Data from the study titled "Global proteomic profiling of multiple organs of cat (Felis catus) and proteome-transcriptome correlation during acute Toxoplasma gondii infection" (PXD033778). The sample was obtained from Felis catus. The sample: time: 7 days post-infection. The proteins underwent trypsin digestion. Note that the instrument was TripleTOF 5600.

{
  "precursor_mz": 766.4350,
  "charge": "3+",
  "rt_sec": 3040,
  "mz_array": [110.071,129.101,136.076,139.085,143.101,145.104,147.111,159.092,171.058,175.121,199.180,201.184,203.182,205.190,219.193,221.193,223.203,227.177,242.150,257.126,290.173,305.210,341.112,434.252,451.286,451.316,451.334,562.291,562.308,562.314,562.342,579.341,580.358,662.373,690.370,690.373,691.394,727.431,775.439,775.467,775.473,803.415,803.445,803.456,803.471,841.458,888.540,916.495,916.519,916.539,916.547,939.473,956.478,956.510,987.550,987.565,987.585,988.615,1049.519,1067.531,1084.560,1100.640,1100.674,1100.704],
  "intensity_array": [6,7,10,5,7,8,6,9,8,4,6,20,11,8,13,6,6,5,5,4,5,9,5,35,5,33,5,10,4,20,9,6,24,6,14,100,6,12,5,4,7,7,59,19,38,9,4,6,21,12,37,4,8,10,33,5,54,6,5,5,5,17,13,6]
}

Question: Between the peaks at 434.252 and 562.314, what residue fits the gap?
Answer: gap=128.062; residue=glutamine (Q); residue mass=128.059

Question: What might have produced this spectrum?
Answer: [+304.2054]-EQQILALLQDNFEK[+304.2054]
Posterior probability: 99%

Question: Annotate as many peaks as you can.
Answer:
199.180 → internal-IL-CO
227.177 → internal-IL
242.150 → internal-QI
257.126 → internal-QQ
305.210 → intact tag
434.252 → b1
451.316 → y1
562.314 → b2
562.342 → y2-H2O
580.358 → y2
662.373 → a3
690.373 → b3
691.394 → y9^2
727.431 → y3
775.467 → a4
803.456 → b4
841.458 → y4
888.540 → a5
916.539 → b5
939.473 → y5-NH3
956.510 → y5
987.585 → b6
1067.531 → y6-NH3
1084.560 → y6
1100.674 → b7

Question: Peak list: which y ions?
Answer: y1, y2, y3, y4, y5, y6 and y9.

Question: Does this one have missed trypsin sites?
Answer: No site was missed.

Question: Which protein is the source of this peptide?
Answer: Endoribonuclease LACTB2 (LACTB2, A0ABI7W6X0), residues 221 to 234.